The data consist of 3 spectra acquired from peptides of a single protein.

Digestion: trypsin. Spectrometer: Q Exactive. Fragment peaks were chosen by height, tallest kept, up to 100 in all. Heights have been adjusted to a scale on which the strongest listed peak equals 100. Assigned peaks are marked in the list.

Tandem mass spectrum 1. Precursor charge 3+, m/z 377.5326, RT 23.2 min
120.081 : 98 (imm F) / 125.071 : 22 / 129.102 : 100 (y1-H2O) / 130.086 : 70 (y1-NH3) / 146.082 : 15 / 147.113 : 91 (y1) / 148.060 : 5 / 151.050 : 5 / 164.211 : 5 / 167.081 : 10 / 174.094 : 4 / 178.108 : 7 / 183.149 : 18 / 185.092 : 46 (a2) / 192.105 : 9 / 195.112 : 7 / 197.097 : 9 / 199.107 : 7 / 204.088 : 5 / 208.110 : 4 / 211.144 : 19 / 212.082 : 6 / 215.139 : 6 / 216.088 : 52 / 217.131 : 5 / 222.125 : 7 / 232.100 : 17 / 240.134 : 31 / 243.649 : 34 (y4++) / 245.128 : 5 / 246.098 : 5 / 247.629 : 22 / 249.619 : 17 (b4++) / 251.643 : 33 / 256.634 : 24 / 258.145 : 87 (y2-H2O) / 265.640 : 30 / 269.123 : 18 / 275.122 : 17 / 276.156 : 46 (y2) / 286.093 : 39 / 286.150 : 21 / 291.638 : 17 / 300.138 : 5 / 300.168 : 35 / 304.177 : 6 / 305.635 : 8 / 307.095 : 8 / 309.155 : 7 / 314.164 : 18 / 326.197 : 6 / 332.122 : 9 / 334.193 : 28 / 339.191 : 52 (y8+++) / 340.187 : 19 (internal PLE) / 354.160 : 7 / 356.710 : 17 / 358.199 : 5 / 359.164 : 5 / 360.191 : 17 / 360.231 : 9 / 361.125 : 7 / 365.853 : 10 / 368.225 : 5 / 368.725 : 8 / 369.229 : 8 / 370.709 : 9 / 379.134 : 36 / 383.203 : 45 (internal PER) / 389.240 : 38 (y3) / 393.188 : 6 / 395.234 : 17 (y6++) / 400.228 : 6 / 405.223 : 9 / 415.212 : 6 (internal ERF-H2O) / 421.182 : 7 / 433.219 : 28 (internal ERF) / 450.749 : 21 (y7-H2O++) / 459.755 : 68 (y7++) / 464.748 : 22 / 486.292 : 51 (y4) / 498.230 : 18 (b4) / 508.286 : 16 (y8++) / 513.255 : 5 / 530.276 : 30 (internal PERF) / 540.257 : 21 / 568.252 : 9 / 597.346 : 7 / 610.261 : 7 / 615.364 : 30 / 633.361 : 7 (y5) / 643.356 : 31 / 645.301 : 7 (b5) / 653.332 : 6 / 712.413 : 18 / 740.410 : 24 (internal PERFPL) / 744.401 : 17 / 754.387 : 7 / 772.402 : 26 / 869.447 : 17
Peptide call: DPERFPLEK
Reliability: very high

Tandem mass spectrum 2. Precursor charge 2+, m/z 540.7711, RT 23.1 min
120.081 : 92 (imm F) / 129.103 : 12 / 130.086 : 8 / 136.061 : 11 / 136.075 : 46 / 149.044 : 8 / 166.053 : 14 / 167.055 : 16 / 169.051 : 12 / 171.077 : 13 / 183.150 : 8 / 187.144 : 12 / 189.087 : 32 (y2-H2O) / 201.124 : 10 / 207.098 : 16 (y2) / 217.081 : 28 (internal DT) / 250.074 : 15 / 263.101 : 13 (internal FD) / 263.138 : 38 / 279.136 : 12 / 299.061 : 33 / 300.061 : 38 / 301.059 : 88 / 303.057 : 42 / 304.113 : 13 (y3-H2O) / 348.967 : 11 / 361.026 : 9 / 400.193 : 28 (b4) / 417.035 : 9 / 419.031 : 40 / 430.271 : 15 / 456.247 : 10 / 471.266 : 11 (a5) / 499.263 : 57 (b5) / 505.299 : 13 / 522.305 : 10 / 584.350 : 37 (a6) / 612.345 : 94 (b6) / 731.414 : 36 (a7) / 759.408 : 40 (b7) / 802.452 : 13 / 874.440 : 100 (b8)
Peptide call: RGGEVLFDTS
Reliability: very high

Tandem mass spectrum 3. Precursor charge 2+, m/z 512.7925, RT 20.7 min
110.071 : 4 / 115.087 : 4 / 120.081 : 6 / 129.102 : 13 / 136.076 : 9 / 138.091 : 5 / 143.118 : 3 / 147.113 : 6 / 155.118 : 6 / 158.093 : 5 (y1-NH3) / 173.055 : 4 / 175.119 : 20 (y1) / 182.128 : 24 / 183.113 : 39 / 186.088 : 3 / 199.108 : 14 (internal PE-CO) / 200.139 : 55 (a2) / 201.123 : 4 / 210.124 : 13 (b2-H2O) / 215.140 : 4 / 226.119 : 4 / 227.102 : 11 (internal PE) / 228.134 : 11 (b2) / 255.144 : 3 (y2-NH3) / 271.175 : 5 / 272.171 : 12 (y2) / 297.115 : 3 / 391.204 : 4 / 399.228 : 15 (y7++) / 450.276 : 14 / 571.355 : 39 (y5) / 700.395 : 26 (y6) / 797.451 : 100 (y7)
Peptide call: QVPESVLPR
Reliability: very high

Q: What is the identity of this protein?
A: Probable alpha/beta-glucosidase agdC (agdC, Q4WRH9, Aspergillus fumigatus).

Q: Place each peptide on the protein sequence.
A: QVPESVLPR (87-95), RGGEVLFDTS (123-132), DPERFPLEK (320-328).

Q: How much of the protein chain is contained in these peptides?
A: Covered: 28 of 881 residues = 3%.